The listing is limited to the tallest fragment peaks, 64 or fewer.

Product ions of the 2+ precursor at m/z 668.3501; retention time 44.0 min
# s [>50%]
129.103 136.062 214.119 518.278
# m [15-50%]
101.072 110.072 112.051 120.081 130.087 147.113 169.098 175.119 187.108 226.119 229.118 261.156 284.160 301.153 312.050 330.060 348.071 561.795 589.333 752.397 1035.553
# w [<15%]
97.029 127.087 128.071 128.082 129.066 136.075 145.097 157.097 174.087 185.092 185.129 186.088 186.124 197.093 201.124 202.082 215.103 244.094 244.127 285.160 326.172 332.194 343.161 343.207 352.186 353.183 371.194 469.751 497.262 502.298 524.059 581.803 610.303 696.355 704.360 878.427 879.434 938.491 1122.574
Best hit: VNSPK(+58.01)YSGLANK
Confidence: 75%
Precursor neutral mass: 1334.686 Da
Labelled peaks:
| m/z | ion |
|---|---|
| 129.103 | y1-H2O |
| 518.278 | y9²⁺ |
| 214.119 | b2 |
| 147.113 | y1 |
| 561.795 | y10²⁺ |
| 261.156 | y2 |
| 752.397 | y7 |
| 1035.553 | y9 |
| 589.333 | y6 |
| 130.087 | y1-NH3 |
| 301.153 | b3 |
| 332.194 | y3 |
| 197.093 | b2-NH3 |
| 1122.574 | y10 |
| 136.075 | imm. Y |
| 502.298 | y5 |
| 353.183 | internal-SPK(+58.01)-H2O |
| 244.127 | y2-NH3 |
| 186.124 | a2 |
| 938.491 | y8 |
| 610.303 | y11-NH3²⁺ |
| 469.751 | y8²⁺ |
| 704.360 | internal-PK(+58.01)YSGL |
| 371.194 | internal-SPK(+58.01) |

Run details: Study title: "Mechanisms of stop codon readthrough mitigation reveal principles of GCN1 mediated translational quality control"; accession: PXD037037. The study covers Caenorhabditis elegans and Homo sapiens. For digestion, trypsin was used. Precursors were fragmented using HCD; instrument: Q Exactive HF.